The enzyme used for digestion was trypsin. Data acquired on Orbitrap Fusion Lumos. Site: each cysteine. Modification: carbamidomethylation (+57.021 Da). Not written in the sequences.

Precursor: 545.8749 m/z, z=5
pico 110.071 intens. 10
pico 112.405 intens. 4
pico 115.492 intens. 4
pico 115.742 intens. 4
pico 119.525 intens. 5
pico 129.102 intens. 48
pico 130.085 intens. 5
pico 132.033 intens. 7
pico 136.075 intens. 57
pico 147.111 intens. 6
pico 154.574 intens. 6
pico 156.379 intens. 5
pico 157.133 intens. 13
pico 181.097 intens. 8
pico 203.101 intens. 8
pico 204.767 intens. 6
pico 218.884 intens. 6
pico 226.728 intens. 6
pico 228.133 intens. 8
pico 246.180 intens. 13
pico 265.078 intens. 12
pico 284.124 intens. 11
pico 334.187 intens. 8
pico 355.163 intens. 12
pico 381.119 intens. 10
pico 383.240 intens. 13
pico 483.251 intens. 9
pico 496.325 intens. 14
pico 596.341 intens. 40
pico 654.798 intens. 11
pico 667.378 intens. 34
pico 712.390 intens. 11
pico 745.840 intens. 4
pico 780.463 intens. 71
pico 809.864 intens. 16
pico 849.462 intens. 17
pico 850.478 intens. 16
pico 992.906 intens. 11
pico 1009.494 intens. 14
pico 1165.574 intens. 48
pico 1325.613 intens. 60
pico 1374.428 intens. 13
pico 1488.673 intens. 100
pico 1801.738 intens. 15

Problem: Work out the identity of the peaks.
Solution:
1488.673: y(12)
780.463: b(8)
1325.613: y(11)
136.075: imm(Y)
129.102: y(1)-H2O
1165.574: y(10)
596.341: b(6)
667.378: b(7)
849.462: y(7)
496.325: y(4)
1009.494: y(8)
157.133: a(2)
383.240: y(3)
246.180: y(2)
355.163: int PGEA
712.390: y(6)
284.124: int PGE
654.798: y(11)-NH3 2+
110.071: imm(H)
334.187: b(7) 2+
228.133: int VQ
147.111: y(1)
130.085: y(1)-NH3

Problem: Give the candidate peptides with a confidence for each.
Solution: ALKPGEALVQTEYCGVCHTDLHVK - 0.99